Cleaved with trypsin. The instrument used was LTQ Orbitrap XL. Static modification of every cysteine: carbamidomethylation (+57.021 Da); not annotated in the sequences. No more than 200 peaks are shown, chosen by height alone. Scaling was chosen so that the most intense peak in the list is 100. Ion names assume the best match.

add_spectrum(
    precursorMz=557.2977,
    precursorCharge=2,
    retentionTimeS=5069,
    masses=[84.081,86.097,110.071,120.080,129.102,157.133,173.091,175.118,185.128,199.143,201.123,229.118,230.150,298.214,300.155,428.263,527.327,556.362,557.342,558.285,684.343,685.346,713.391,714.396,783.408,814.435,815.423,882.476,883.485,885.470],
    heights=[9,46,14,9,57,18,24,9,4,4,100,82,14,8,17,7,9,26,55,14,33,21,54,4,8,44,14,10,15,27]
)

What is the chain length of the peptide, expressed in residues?
Residue count: 11.

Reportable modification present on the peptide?
No, none.

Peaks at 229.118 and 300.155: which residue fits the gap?
The spacing comes out at 71.037. That corresponds to alanine (A), residue mass 71.037.

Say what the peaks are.
immonium L/I 86.10; internal-LA-28 157.13; y2 173.09; internal-LA 185.13; internal-VV 199.14; a2 201.12; b2 229.12; b3 300.16; y4 428.26; y5 527.33; y7 713.39; y7 M+1 714.40; y8 814.44; y9 885.47

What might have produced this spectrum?
1. DLATGEVVRPG | near certain, 99%

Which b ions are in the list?
b2 and b3.